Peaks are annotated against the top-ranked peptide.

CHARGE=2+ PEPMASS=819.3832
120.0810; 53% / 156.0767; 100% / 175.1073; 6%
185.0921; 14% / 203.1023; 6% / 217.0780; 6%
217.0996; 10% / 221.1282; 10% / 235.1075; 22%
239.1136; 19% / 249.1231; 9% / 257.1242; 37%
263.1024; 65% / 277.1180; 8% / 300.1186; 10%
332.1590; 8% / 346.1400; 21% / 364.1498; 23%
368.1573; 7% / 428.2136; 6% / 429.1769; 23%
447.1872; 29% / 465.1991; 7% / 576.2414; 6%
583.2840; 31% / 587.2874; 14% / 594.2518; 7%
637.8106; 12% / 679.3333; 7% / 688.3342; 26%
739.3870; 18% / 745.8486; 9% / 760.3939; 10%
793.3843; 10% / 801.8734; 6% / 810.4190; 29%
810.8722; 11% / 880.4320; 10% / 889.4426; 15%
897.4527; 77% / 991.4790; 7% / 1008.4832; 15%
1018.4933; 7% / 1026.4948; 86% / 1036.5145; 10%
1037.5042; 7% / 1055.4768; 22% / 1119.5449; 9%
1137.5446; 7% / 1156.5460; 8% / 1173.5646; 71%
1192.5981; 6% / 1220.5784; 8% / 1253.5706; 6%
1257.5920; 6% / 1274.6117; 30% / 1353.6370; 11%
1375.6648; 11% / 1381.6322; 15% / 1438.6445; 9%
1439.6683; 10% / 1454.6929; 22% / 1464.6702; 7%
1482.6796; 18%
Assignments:
156.0767: y1
257.1242: y2
583.2840: y5
739.3870: y6
810.4190: y7
897.4527: y8
1026.4948: y9
1173.5646: y10
587.2874: y10++
1274.6117: y11
637.8106: y11++
1375.6648: y12
688.3342: y12++
745.8486: y13++
263.1024: b2
364.1498: b3
465.1991: b4
1055.4768: b9
1253.5706: b11
1381.6322: b12
1482.6796: b13
239.1136: y2-H2O
368.1573: y3-NH3
880.4320: y8-NH3
1008.4832: y9-H2O
1156.5460: y10-NH3
1257.5920: y11-NH3
679.3333: y12-H2O++
346.1400: b3-H2O
447.1872: b4-H2O
594.2518: b5-H2O
1464.6702: b13-H2O
235.1075: a2
1353.6370: a12
1454.6929: a13
810.8722: precursor-NH3++
175.1073: int. TT-CO
185.0921: int. TT-H2O
203.1023: int. TT
221.1282: int. TF-CO
249.1231: int. TF
277.1180: int. FE
428.2136: int. PTQT
120.0810: Imm-F
ID: FDTTFESARPTQTH, 0.99
Mods: none
Monoisotopic mass: 1636.7481 Da
Explained intensity: 85%
Cleavages seen: 12 of 13
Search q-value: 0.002
Protein match: NAD-dependent protein deacylase sirtuin-6 (SIRT6, Q8N6T7)
Species: Homo sapiens
Precursor neutral mass: 1636.752 Da
Cleavage: one end was not made by the enzyme
Residues whose order the peaks leave open: P10-T11

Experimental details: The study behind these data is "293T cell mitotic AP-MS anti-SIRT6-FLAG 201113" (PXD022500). The sample originates from Homo sapiens. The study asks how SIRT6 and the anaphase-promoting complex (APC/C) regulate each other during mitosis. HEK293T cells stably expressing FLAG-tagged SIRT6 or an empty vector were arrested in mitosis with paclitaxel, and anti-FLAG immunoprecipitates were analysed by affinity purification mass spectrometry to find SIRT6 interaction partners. For digestion, trypsin was used. MS instrument: Q Exactive HF | fragmentation: HCD.